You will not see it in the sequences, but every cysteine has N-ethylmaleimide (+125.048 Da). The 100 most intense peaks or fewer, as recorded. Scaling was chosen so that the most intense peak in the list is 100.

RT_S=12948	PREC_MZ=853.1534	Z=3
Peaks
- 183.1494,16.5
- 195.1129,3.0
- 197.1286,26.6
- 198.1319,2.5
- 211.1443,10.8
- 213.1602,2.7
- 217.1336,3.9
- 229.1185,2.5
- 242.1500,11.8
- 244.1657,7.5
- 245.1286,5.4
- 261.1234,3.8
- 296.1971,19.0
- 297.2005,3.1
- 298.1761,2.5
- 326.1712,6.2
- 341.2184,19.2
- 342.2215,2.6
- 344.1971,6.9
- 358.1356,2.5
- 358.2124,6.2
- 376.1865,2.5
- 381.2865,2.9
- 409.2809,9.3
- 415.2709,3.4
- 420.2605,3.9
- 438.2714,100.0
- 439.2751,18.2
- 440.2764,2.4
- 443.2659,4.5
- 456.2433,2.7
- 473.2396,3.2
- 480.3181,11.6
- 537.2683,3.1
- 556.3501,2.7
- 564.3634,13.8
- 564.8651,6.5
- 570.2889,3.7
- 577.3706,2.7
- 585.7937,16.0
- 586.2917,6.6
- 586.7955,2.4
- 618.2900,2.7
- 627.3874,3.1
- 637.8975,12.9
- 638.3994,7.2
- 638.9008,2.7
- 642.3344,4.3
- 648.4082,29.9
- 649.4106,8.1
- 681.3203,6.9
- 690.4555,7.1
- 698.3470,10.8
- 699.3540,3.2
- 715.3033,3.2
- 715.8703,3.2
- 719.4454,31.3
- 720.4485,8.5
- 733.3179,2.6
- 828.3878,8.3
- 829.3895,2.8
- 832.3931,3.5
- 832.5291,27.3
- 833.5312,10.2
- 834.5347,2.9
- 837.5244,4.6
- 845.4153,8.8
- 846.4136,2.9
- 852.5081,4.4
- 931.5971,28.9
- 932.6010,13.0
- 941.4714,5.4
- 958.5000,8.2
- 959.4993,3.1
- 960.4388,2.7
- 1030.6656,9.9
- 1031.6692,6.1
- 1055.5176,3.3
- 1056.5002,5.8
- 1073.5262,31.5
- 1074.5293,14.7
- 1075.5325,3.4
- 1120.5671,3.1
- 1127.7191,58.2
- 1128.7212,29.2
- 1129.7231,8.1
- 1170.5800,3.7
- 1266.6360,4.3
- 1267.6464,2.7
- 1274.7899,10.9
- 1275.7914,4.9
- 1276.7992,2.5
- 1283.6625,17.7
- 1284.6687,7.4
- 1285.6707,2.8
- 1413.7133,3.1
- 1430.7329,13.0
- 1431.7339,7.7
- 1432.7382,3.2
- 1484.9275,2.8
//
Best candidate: IQVDNQFLDPIFPVVLAPIPPPK
Conf.: almost certain, 99%
Other contenders: none
Chemical formula: C124H193N27O31; Error: +1.1 ppm; Bonds covered: 18 of 22; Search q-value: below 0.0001; Protein's organism: Drosophila melanogaster; Order not fixed by the main ion series: I1-Q2, P18-I19, P22-K23
Peak annotations: 183.1494 is internal-PI-CO; 195.1129 is internal-PP; 197.1286 is internal-PV; 198.1319 is internal-PV isotope; 211.1443 is internal-PI; 213.1602 is internal-VL; 217.1336 is internal-FP-CO; 229.1185 is internal-LD; 242.1500 is b2; 244.1657 is y2; 245.1286 is internal-FP; 296.1971 is internal-PVV; 297.2005 is internal-PVV isotope; 326.1712 is internal-LDP; 341.2184 is b3; 342.2215 is b3 isotope; 344.1971 is internal-FPV; 358.1356 is internal-DNQ; 358.2124 is internal-PIF; 376.1865 is internal-FLD; 409.2809 is internal-PVVL; 420.2605 is y4-H2O; 438.2714 is y4; 439.2751 is y4 isotope; 440.2764 is y4 2nd isotope; 443.2659 is internal-FPVV; 456.2433 is b4; 473.2396 is internal-FLDP; 480.3181 is internal-PVVLA; 564.3634 is y11++; 564.8651 is y11++ isotope; 570.2889 is b5; 577.3706 is internal-PVVLAP; 637.8975 is y12++; 638.3994 is y12++ isotope; 638.9008 is y12++ 2nd isotope; 648.4082 is y6; 649.4106 is y6 isotope; 681.3203 is b6-NH3; 698.3470 is b6; 699.3540 is b6 isotope; 719.4454 is y7; 720.4485 is y7 isotope; 828.3878 is b7-NH3; 829.3895 is b7-NH3 isotope; 832.5291 is y8; 833.5312 is y8 isotope; 834.5347 is y8 2nd isotope; 845.4153 is b7; 846.4136 is b7 isotope; 931.5971 is y9; 932.6010 is y9 isotope; 941.4714 is b8-NH3; 958.5000 is b8; 959.4993 is b8 isotope; 1030.6656 is y10; 1031.6692 is y10 isotope; 1055.5176 is b9-H2O; 1056.5002 is b9-NH3; 1073.5262 is b9; 1074.5293 is b9 isotope; 1075.5325 is b9 2nd isotope; 1127.7191 is y11; 1128.7212 is y11 isotope; 1129.7231 is y11 2nd isotope; 1170.5800 is b10; 1266.6360 is b11-NH3; 1267.6464 is b11-NH3 isotope; 1274.7899 is y12; 1275.7914 is y12 isotope; 1276.7992 is y12 2nd isotope; 1283.6625 is b11; 1284.6687 is b11 isotope; 1285.6707 is b11 2nd isotope; 1413.7133 is b12-NH3; 1430.7329 is b12; 1431.7339 is b12 isotope; 1432.7382 is b12 2nd isotope; 1484.9275 is y14

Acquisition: Species: Drosophila melanogaster. Experimental condition: strain: S2R+; material: cells; genotype: control knockdown (lacZ dsRNA). Digestion enzyme: trypsin. The instrument in this experiment was Q Exactive Plus; ions were fragmented by HCD.